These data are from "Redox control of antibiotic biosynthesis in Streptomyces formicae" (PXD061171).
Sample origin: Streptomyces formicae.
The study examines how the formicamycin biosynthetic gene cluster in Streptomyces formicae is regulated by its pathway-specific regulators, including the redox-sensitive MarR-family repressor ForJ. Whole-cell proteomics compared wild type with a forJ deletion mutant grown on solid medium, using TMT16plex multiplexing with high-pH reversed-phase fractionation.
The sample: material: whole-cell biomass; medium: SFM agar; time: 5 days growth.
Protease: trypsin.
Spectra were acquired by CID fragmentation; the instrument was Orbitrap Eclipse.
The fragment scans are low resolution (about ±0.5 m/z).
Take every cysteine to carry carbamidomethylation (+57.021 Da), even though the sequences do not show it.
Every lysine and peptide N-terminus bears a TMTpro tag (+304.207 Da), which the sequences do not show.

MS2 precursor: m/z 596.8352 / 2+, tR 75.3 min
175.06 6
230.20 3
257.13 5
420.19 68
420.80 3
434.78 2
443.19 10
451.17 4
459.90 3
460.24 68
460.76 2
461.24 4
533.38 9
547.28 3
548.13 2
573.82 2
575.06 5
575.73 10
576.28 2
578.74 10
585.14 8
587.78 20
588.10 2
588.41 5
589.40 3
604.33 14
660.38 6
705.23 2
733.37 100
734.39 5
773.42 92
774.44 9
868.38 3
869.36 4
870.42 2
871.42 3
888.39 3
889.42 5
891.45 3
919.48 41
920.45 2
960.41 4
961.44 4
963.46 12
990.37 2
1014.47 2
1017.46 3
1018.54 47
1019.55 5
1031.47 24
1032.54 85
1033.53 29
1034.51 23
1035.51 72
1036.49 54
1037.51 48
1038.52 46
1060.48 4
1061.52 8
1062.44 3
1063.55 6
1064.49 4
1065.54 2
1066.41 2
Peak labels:
- y1, 175.06
- y3, 460.24
- y5, 660.38
- y6, 773.42
- b1, 420.19
- b2, 533.38
- b3, 604.33
- b4, 733.37
- b5, 919.48
- b6, 1018.54
- y2-NH3, 257.13
- y3-NH3, 443.19
- a5, 891.45
- parent-H2O 2+, 587.78
- b4 13C, 734.39
- y6 13C, 774.44
- b5 13C, 920.45
- b6 13C, 1019.55
Best match: DLAEWVR (confidence 99%)
Modifications: only the fixed ones | Molecular formula: C48[13C]7H86N12[15N]2O15 | Calculated mass: 1191.6573 Da | Mass error: -1.2 ppm | Backbone bonds with an ion: 6 of 6 | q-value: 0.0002 | Measured neutral mass: 1191.656 Da